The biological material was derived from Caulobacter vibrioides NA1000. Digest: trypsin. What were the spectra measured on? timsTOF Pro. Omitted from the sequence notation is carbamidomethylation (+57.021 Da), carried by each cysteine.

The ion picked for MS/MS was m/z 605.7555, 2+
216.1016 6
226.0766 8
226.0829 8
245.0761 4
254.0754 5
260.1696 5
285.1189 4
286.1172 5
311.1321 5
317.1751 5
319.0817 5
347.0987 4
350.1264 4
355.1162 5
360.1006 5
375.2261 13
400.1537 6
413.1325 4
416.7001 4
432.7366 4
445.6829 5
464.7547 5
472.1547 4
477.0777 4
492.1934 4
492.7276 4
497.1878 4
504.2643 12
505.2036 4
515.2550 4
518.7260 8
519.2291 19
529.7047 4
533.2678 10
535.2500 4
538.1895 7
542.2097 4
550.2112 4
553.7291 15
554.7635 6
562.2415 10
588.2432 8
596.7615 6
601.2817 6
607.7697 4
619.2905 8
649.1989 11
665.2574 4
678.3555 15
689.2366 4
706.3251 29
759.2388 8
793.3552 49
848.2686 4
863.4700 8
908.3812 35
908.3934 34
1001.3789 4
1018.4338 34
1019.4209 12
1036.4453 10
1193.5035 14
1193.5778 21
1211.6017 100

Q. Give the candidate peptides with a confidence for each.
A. {"SSQDSSDQ[Deamidated]DLK": "high, 99%"}

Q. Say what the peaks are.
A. 793.3552 (y7); 908.3812 (y8); 1018.4338 (y9-H2O); 706.3251 (y6); 553.7291 (y10-NH3(2+)); 375.2261 (y3); 504.2643 (y4); 1019.4209 (y9-NH3); 1036.4453 (y9); 562.2415 (y10(2+)); 619.2905 (y5); 518.7260 (y9(2+)); 601.2817 (y5-H2O); 596.7615 (precursor-H2O(2+)); 400.1537 (b4-H2O); 360.1006 (internal DQ[Deamidated]D); 445.6829 (y8-H2O(2+)); 689.2366 (b7-H2O); 285.1189 (b3-H2O)